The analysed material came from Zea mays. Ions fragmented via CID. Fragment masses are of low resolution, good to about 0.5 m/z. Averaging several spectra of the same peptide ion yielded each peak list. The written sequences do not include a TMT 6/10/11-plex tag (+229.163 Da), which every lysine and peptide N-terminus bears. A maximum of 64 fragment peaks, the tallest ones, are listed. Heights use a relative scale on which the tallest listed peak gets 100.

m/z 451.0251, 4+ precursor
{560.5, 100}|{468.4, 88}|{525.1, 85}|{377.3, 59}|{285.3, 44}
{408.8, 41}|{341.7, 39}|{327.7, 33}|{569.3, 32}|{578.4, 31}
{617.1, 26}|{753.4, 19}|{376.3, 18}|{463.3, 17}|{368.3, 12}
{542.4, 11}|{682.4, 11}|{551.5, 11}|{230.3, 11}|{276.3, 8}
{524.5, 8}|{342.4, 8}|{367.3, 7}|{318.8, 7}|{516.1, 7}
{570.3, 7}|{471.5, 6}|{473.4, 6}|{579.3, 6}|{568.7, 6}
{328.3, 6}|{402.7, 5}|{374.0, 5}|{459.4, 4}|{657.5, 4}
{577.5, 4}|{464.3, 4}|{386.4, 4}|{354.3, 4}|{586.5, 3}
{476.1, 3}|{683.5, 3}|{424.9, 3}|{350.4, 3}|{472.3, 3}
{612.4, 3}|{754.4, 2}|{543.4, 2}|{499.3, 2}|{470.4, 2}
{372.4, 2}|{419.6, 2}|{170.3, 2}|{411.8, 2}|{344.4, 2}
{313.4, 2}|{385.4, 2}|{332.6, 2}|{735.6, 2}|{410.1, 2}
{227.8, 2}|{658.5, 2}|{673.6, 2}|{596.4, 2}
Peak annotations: 285.3 -> b3++, 341.7 -> b4++, 367.3 -> b1, 368.3 -> b5-H2O++ or y6-H2O+++, 376.3 -> y1, 377.3 -> b5++, 408.8 -> b7+++, 463.3 -> y2, 464.3 -> y2 iso1, 468.4 -> y4++, 525.1 -> y5++, 551.5 -> y6-H2O++, 560.5 -> y6++, 569.3 -> b3, 570.3 -> b3 iso1, 578.4 -> y3, 579.3 -> y3 iso1, 612.4 -> b7++, 617.1 -> y7++, 682.4 -> b4, 683.5 -> b4 iso1, 753.4 -> b5, 754.4 -> b5 iso1
Candidates, best first:
  HSDIALKDSK 99%
Monoisotopic mass: 1800.0714 Da
Matched intensity: 77%
Protein match: Glyceraldehyde-3-phosphate dehydrogenase 2, cytosolic (GAPC2, Q09054)
Position in protein: 58-67
Species: Zea mays